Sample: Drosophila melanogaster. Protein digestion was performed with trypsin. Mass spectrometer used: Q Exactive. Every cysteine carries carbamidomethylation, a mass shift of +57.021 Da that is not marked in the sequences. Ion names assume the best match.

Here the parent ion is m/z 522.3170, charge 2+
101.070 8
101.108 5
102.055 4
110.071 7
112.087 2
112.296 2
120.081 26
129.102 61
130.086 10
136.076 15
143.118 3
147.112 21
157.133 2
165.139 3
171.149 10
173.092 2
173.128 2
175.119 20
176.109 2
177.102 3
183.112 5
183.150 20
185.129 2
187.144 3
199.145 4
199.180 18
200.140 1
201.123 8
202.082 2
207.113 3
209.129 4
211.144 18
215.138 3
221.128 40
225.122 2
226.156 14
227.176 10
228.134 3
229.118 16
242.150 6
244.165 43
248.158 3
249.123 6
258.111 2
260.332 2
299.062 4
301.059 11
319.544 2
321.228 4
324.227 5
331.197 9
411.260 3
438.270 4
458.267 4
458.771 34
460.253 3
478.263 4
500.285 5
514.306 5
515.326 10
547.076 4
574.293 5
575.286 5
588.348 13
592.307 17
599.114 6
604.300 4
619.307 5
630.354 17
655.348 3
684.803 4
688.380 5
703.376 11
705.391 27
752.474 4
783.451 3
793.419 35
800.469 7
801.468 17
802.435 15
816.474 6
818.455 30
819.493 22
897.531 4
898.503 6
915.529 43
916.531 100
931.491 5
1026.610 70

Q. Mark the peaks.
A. {"101.11": "a1", "120.08": "imm. F", "129.10": "y1-H2O", "130.09": "y1-NH3", "147.11": "y1", "209.13": "b2-NH3", "226.16": "b2", "244.17": "y2", "321.23": "b3-H2O", "324.23": "int(PLI)", "331.20": "y3", "438.27": "int(PLIN)", "458.27": "y8++", "460.25": "y4-H2O", "478.26": "y4", "574.29": "y5-H2O", "575.29": "y5-NH3", "592.31": "y5", "705.39": "y6", "800.47": "b7", "898.50": "y8-NH3", "915.53": "y8"}

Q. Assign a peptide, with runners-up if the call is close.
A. KPLINFSPK, probability 0.99

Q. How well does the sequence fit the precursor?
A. Compared with the calculated m/z (522.3160), the error amounts to +1.8 ppm.

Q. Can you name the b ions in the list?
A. b2 and b7.

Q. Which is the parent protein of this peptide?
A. 2-oxoglutarate dehydrogenase, mitochondrial (Ogdh2, Q95T35), residues 868 to 876; number of other genes with the same peptide: 1.